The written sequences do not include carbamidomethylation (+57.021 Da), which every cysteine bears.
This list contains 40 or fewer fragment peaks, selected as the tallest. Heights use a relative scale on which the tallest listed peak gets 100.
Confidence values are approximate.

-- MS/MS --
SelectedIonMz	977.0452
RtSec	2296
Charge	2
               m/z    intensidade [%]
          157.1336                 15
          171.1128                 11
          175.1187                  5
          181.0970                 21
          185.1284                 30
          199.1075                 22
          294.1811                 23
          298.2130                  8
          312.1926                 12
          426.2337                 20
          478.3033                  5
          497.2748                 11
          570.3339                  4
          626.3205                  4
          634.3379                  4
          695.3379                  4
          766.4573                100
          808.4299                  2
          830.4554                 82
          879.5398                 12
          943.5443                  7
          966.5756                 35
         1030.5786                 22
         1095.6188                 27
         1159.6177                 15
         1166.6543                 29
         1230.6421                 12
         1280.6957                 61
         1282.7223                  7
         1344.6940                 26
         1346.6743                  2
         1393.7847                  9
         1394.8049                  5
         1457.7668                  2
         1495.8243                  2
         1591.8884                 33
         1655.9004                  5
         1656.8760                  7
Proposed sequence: ALLPTINAESIPVALQM[Oxidation]R
Conf.: 0.99
Monoisotopic mass: 1952.0765 Da | Intensity explained: 88% | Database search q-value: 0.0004 | Protein match: DNAJ domain protein (LMXM_24_0520, E9AWP2) | Organism: Leishmania mexicana | Precursor neutral mass: 1952.076 Da | Order not fixed by the main ion series: A1-L2, P4-T5, P12-V13, A14-M17
Labelled peaks: y1 +R 175.1187, y5 634.3379, y7 +PV 830.4554, y8 +I 943.5443, y9 +S 1030.5786, y10 +E 1159.6177, y11 +A 1230.6421, y12 +N 1344.6940, y13 +I 1457.7668, y15 +PT 1655.9004, b2 +AL 185.1284, b3 +L 298.2130, y5-CH4SO 570.3339, y7-CH4SO 766.4573, y8-CH4SO 879.5398, y9-CH4SO 966.5756, y10-CH4SO 1095.6188, y11-CH4SO 1166.6543, y12-CH4SO 1280.6957, y13-CH4SO 1393.7847, y15-CH4SO 1591.8884, b5-H2O 478.3033, a2 157.1336, internal LPT-H2O 294.1811, internal LPT 312.1926, internal PTIN 426.2337, internal PTINA 497.2748

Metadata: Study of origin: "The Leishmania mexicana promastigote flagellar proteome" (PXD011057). Sample origin: Leishmania mexicana MHOM/GT/2001/U1103. Calcium shock and shearing, sucrose gradient centrifugation, 1% octylglucoside soluble/insoluble split; SDS-PAGE lanes cut into eight gel slices, TCEP/iodoacetamide, PNGase F deglycosylation, trypsin digestion, C18 desalting; Ultimate 3000 RSLCnano coupled to Q Exactive Orbitrap. Sample details: run type: fraction series; time: promastigote stage; material: deflagellated cell bodies; extract: detergent-soluble (1% octylglucoside supernatant); fraction: gel slice 3. The digestion used trypsin. Spectra were acquired on Q Exactive.